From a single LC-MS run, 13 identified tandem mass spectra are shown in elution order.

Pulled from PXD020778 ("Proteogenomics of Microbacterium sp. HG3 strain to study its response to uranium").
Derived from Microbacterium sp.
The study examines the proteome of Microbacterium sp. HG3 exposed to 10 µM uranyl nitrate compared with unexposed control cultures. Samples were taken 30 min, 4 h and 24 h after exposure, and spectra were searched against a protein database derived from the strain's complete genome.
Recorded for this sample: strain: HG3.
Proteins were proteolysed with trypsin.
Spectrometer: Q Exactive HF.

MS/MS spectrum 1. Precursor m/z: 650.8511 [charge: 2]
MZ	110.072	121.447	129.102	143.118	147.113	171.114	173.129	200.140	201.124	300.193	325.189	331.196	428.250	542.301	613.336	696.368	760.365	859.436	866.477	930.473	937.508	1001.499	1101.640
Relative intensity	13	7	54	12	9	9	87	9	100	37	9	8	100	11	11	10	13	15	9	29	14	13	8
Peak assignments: 147.113 y1 +K, 331.196 y3 +PS, 428.250 y4 +P, 542.301 y5 +N, 613.336 y6 +A, 760.365 y7 +M[+15.9949], 859.436 y8 +V, 930.473 y9 +A, 1001.499 y10 +A, 201.124 b2 +SL, 300.193 b3 +V, 129.102 y1-H2O, 696.368 y7-CH4SO, 866.477 y9-CH4SO, 937.508 y10-CH4SO, 173.129 a2, 143.118 VA-CO internal, 171.114 VA internal
Peptide: SLVAAVM[+15.9949]ANPPSK [0.99]
Chemical formula: C56H97N15O18S
Precursor error: +1.5 ppm
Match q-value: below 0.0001
Neutral mass: 1299.688 Da

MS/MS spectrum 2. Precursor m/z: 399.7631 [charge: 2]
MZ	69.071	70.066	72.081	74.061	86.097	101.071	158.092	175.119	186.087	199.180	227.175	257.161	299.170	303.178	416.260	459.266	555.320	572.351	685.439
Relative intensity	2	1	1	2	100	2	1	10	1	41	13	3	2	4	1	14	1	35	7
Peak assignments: 175.119 y1 +R, 459.266 y4 +GQV, 572.351 y5 +L, 685.439 y6 +L, 227.175 b2 +IL, 158.092 y1-NH3, 257.161 y2-NH3, 555.320 y5-NH3, 199.180 a2, 186.087 GQ internal, 299.170 LGQ internal, 72.081 imm(V), 86.097 imm(L/I), 101.071 imm(Q)
Peptide: ILLGQVR [0.85]
Chemical formula: C36H67N11O9
Precursor error: -0.8 ppm
Neutral mass: 797.512 Da

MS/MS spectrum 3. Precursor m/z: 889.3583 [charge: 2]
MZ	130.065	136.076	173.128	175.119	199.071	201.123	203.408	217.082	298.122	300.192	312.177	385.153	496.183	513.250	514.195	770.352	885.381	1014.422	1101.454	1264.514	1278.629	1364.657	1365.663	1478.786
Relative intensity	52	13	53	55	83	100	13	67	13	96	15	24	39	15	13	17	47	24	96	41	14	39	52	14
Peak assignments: 175.119 y1 +R, 312.177 y2 +H, 513.250 y4 +NS, 770.352 y6 +EQ, 885.381 y7 +D, 1014.422 y8 +E, 1101.454 y9 +S, 1264.514 y10 +Y, 298.122 b2 +[-17.0265]-QW, 385.153 b3 +S, 514.195 b4 +E, 496.183 b4-H2O, 199.071 SE-H2O internal, 217.082 SE internal, 136.076 imm(Y)
Peptide: [-17.0265]-QWSEYSEDEQNSHR [0.99]
Chemical formula: C74H100N22O30
Precursor error: +2.5 ppm
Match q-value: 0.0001
Neutral mass: 1776.702 Da

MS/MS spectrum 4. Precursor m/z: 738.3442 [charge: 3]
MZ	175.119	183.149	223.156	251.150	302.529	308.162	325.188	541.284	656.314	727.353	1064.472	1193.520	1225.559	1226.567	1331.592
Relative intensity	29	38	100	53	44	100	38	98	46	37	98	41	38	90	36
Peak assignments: 175.119 y1 +R, 541.284 y5, 656.314 y6 +D, 727.353 y7 +A, 1064.472 y10 +SSY, 1193.520 y11 +E, 325.188 b3 +NPL, 308.162 b3-NH3
Peptide: NPLYFTFHESSYADGHATR [0.90]
Chemical formula: C100H137N27O31
Precursor error: +6.0 ppm
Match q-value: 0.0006
Neutral mass: 2212.011 Da

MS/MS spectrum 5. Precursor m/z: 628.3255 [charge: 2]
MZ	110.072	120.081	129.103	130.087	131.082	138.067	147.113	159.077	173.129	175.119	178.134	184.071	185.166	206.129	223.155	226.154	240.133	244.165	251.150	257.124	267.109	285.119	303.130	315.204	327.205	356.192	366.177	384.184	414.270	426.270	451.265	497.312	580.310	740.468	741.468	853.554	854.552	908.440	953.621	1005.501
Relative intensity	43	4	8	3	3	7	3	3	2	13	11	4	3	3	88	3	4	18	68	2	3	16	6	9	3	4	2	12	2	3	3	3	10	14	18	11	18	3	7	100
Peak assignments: 175.119 y1 +R, 451.265 y3 +YL, 580.310 y4 +E, 908.440 y8, 1005.501 y9 +P, 251.150 b2 +HL, 223.155 a2, 110.072 imm(H)
Peptide: HLPGGVDEYLR [0.99]
Chemical formula: C56H86N16O17
Precursor error: +0.6 ppm
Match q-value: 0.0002
Neutral mass: 1254.636 Da
Likely also present: GSGTVIGGVIVAPK/2 at m/z 627.87, with 147.113 y1, 244.165 y2, 303.130 b4, 315.204 y3, 414.270 y4, 740.468 y8, 853.554 y9

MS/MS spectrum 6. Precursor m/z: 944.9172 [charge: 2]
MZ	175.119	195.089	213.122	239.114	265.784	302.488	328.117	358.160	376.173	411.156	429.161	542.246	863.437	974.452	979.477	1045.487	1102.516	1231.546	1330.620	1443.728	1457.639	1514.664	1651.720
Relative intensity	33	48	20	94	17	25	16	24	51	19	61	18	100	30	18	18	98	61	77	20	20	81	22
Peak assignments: 175.119 y1 +R, 863.437 y6, 239.114 b2 +TH, 376.173 b3 +H, 358.160 b3-H2O
Peptide: THHGDTFDDPYEWLR [0.90]
Chemical formula: C85H113N23O27
Precursor error: +1.2 ppm
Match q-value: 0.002
Neutral mass: 1887.820 Da

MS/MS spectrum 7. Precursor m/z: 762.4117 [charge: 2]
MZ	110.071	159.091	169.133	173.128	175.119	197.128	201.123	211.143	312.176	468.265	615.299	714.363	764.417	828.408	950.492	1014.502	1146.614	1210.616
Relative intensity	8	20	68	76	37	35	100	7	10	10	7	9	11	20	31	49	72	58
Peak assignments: 175.119 y1 +R, 312.176 y2 +H, 468.265 y4 +GV, 615.299 y5 +M[+15.9949], 714.363 y6 +V, 828.408 y7 +N, 1014.502 y8 +W, 1210.616 y10 +PV, 201.123 b2 +SL, 764.417 y7-CH4SO, 950.492 y8-CH4SO, 1146.614 y10-CH4SO, 173.128 a2, 169.133 PV-CO internal, 197.128 PV internal, 211.143 LP internal, 110.071 imm(H), 159.091 imm(W)
Peptide: SLLPVWNVM[+15.9949]GVHR [0.99]
Chemical formula: C69H110N20O17S
Precursor error: +0.7 ppm
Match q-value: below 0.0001
Neutral mass: 1522.809 Da

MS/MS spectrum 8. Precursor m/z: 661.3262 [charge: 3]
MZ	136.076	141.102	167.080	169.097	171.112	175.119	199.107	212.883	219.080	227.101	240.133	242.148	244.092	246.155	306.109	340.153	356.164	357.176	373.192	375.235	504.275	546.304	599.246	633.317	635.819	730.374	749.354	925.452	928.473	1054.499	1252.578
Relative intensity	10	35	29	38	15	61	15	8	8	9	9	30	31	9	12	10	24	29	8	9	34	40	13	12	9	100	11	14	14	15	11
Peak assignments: 175.119 y1 +R, 375.235 y3 +LS, 504.275 y4 +E, 633.317 y5 +E, 730.374 y6 +P, 928.473 y8 +PT, 635.819 y11++ +GRE, 356.164 b3 +[-17.0265]-QML, 599.246 b5 +QD, 925.452 b8 +LGR, 1054.499 b9 +E, 1252.578 b11 +PT, 357.176 y6-NH3++, 171.112 LG internal, 199.107 PT internal, 227.101 EP internal, 242.148 LQ internal, 244.092 QD internal, 373.192 MLQ internal
Peptide: [-17.0265]-QMLQDLGREPTPEELSR [0.99]
Chemical formula: C83H136N24O30S
Precursor error: -0.4 ppm
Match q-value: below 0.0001
Neutral mass: 1980.957 Da

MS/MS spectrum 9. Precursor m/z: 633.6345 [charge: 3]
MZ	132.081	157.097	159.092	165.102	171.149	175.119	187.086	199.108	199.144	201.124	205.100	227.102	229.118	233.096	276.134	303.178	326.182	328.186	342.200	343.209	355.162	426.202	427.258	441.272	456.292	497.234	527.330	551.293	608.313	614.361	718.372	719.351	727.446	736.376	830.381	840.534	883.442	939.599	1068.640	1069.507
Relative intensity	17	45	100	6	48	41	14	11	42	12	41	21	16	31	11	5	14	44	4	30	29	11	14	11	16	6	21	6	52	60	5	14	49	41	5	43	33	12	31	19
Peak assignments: 175.119 y1 +R, 303.178 y2 +Q, 551.293 y4 +TF, 608.313 y5 +G, 736.376 y6 +Q, 883.442 y7 +F, 233.096 b2 +TM, 830.381 b8, 719.351 y6-NH3, 205.100 a2, 355.162 PEQ internal, 426.202 PEQA internal, 497.234 PEQAA internal, 159.092 imm(W)
Peptide: TMTPEQAAWFQGTFQR [0.99]
Chemical formula: C85H123N23O25S
Precursor error: +1.9 ppm
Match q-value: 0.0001
Neutral mass: 1897.882 Da

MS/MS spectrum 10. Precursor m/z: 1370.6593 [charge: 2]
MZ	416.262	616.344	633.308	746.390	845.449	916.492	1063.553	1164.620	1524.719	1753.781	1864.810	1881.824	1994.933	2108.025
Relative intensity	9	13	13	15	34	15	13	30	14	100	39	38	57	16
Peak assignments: 416.262 y3 +QIR, 616.344 y5 +AE, 845.449 y8 +GAT, 916.492 y9 +A, 1063.553 y10 +F, 1164.620 y11 +T, 1524.719 y14 +C[+57.0215]AE, 1753.781 y17 +GGD, 1881.824 y18 +Q, 1994.933 y19 +L, 2108.025 y20 +L, 633.308 b7, 746.390 b8 +L, 1864.810 y18-NH3
Peptide: AASGQAFLLQGGDC[+57.0215]AETFAGATAEQIR [0.90]
Chemical formula: C116H182N34O41S
Precursor error: +4.3 ppm
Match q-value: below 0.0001
Neutral mass: 2739.304 Da

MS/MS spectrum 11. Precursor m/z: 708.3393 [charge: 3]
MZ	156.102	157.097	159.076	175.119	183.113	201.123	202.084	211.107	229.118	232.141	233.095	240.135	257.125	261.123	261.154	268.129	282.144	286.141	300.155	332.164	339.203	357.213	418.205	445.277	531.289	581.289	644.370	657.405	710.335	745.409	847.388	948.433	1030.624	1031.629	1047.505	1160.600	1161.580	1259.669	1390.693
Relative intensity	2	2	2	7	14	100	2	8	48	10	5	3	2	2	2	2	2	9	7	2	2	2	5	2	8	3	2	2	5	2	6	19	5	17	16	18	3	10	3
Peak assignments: 175.119 y1 +R, 581.289 y5, 710.335 y6 +E, 847.388 y7 +H, 948.433 y8 +T, 1047.505 y9 +V, 1160.600 y10 +L, 1259.669 y11 +V, 1390.693 y12 +M, 229.118 b2 +DL, 300.155 b3 +A, 211.107 b2-H2O, 282.144 b3-H2O, 201.123 a2, 159.076 AS internal, 202.084 SGG internal, 233.095 MT internal, 332.164 TMV internal
Peptide: DLASGGMTMVLVTHEMGFAR [0.99]
Chemical formula: C90H147N25O28S3
Precursor error: -2.3 ppm
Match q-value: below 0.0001
Neutral mass: 2121.996 Da

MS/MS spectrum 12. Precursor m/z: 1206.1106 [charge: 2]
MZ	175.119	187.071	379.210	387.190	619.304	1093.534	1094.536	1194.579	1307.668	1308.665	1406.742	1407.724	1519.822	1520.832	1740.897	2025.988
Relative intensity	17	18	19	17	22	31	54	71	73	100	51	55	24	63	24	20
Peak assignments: 175.119 y1 +R, 379.210 y3 +GF, 1093.534 y11, 1194.579 y12 +T, 1307.668 y13 +L, 1406.742 y14 +V, 1519.822 y15 +L, 187.071 b2 +DA, 387.190 b4 +LS, 1308.665 y13 isotope
Peptide: DALSPTSGYLVLTGSVAEAAEGFR [0.90]
Chemical formula: C106H167N27O37
Precursor error: +2.1 ppm
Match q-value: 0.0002
Neutral mass: 2410.207 Da

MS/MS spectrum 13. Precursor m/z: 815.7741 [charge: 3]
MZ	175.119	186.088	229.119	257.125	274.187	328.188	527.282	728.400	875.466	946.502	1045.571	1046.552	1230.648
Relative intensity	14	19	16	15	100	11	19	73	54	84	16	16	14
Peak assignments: 175.119 y1 +R, 274.187 y2 +V, 728.400 y6, 875.466 y7 +F, 946.502 y8 +A, 1045.571 y9 +V, 1230.648 y11 +GQ, 229.119 b2 +LD, 328.188 b3 +V, 527.282 b6 +AGA, 186.088 GQ internal, 257.125 AGQ internal
Peptide: LDVAGAIIDYIAGQVAFPEIDVR [0.90]
Chemical formula: C112H177N27O34
Precursor error: +2.2 ppm
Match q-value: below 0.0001
Neutral mass: 2444.300 Da